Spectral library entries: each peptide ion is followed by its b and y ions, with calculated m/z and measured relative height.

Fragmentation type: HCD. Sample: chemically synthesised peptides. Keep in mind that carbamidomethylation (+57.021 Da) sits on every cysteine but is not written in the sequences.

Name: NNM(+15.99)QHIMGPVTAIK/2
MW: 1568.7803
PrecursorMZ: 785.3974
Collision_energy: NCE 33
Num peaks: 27
147.113 100 y1
229.093 35 b2
260.197 51 y2
331.234 31 y3
376.129 30 b3
432.282 48 y4
471.700 7 b8(2+)
504.187 11 b4
520.226 7 b9(2+)
533.807 18 y10(2+)
569.760 13 b10(2+)
620.284 14 b11(2+)
628.403 20 y6
641.246 34 b5
655.803 6 b12(2+)
671.354 15 y12(2+)
685.424 48 y7
712.345 10 b13(2+)
728.376 18 y13(2+)
816.465 70 y8
885.371 34 b7
929.549 42 y9
942.392 23 b8
1066.608 28 y10
1138.513 13 b10
1194.666 13 y11
1310.598 10 b12

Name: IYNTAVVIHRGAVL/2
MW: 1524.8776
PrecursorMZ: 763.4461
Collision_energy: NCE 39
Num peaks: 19
132.102 1 y1
231.170 3 y2
277.155 40 b2
383.240 2 y7(2+)
391.198 15 b3
432.774 2 y8(2+)
492.245 5 b4
515.330 24 y5
563.282 4 b5
625.372 2 y12(2+)
652.389 60 y6
765.473 63 y7
864.541 100 y8
874.503 4 b8
963.610 82 y9
1034.647 60 y10
1135.695 32 y11
1249.738 43 y12
1412.801 7 y13

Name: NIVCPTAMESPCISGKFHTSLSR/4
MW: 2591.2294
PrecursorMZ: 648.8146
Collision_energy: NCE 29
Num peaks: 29
175.119 11 y1
228.134 64 b2
327.203 37 b3
462.267 7 y4
497.258 51 y13(3+)
516.783 7 y9(2+)
526.268 12 y14(3+)
560.299 21 y10(2+)
563.315 17 y5
584.286 8 b5
612.963 7 y16(3+)
616.841 16 y11(2+)
685.334 10 b6
696.856 18 y12(2+)
700.374 14 y6
702.675 100 y19(3+)
745.383 87 y13(2+)
756.019 57 y20(3+)
756.371 76 b7
788.899 62 y14(2+)
847.442 23 y7
853.420 38 y15(2+)
918.940 28 y16(2+)
954.459 62 y17(2+)
1004.983 23 y18(2+)
1032.558 10 y9
1053.509 86 y19(2+)
1119.591 18 y10
1489.758 8 y13

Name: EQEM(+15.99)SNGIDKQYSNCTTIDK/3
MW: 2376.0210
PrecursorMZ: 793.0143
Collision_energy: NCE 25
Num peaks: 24
147.113 10 y1
258.108 23 b2
262.140 33 y2
375.224 12 y3
387.151 6 b3
469.716 10 y8(2+)
476.271 10 y4
551.248 16 y9(2+)
577.319 13 y5
679.324 30 y11(2+)
720.309 9 b12(2+)
736.838 40 y12(2+)
737.350 46 y6
793.380 87 y13(2+)
821.891 65 y14(2+)
851.393 44 y7
878.912 34 y15(2+)
922.428 87 y16(2+)
938.425 93 y8
995.946 42 y17(2+)
1060.467 100 y18(2+)
1101.488 66 y9
1229.547 18 y10
1472.669 7 y12

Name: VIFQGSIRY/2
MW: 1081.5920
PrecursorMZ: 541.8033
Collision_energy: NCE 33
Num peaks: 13
182.081 3 y1
213.160 25 b2
338.182 4 y2
360.228 2 b3
362.193 2 y6(2+)
435.727 5 y7(2+)
451.266 2 y3
492.269 1 y8(2+)
538.298 6 y4
595.320 58 y5
723.378 37 y6
870.447 100 y7
983.531 8 y8

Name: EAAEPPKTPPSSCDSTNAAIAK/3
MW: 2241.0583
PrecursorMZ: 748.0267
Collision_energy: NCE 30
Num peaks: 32
147.113 6 y1
201.087 44 b2
218.150 14 y2
272.124 19 b3
331.234 8 y3
401.167 11 b4
402.271 6 y4
461.237 2 b9(2+)
473.308 3 y5
498.219 2 b5
525.748 3 y10(2+)
569.264 3 y11(2+)
587.351 6 y6
661.306 2 y13(2+)
688.399 9 y7
709.833 21 y14(2+)
760.357 3 y15(2+)
775.431 16 y8
824.404 9 y16(2+)
824.415 9 b8
872.930 12 y17(2+)
890.458 19 y9
921.457 100 y18(2+)
921.468 100 b9
985.978 3 y19(2+)
1021.497 5 y20(2+)
1050.488 7 y10
1137.521 4 y11
1224.552 2 y12
1321.605 4 y13
1418.658 11 y14
1519.706 2 y15

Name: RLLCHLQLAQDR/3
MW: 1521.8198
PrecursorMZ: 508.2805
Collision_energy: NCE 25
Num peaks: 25
175.119 21 y1
290.146 2 y2
340.687 72 b5(2+)
365.696 4 y6(2+)
383.277 3 b3
397.229 63 b6(2+)
418.204 11 y3
422.238 18 y7(2+)
461.258 100 b7(2+)
489.242 48 y4
490.767 7 y8(2+)
517.800 32 b8(2+)
543.307 19 b4
553.319 14 b9(2+)
570.783 4 y9(2+)
602.326 78 y5
617.348 2 b10(2+)
627.325 2 y10(2+)
674.861 24 b11(2+)
680.366 66 b5
683.867 5 y11(2+)
730.384 85 y6
793.450 10 b6
843.468 22 y7
921.509 2 b7

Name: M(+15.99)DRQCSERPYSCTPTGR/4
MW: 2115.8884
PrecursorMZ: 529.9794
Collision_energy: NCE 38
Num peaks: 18
175.119 20 y1
215.624 18 y4(2+)
232.140 11 y2
274.118 3 b4(2+)
333.188 26 y3
430.241 100 y4
531.289 8 y5
540.221 7 b8(2+)
547.229 4 b4
597.788 3 y10(2+)
618.949 3 y15(3+)
657.292 7 y16(3+)
670.280 8 b10(2+)
691.319 6 y6
713.796 14 b11(2+)
778.351 2 y7
793.811 3 b12(2+)
1038.467 3 y9

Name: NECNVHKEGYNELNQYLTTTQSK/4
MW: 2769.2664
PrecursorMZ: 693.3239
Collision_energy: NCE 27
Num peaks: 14
147.113 8 y1
234.145 7 y2
244.093 9 b2
463.251 10 y4
564.299 26 y5
567.914 25 b14(3+)
665.346 100 y6
737.804 30 b12(2+)
778.430 71 y7
794.346 32 b13(2+)
851.368 39 b14(2+)
915.397 81 b15(2+)
941.494 34 y8
996.929 26 b16(2+)

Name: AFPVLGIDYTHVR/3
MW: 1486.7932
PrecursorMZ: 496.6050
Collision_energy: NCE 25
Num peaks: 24
175.119 19 y1
206.127 8 y3(2+)
219.113 95 b2
256.651 7 y4(2+)
274.187 16 y2
316.166 5 b3
338.182 22 y5(2+)
395.696 11 y6(2+)
411.246 30 y3
415.234 3 b4
452.238 10 y7(2+)
480.749 40 y8(2+)
512.294 28 y4
528.318 2 b5
537.291 100 y9(2+)
585.340 6 b6
586.825 15 y10(2+)
635.351 61 y11(2+)
675.357 25 y5
790.384 45 y6
903.468 8 y7
960.490 32 y8
1073.574 23 y9
1172.642 2 y10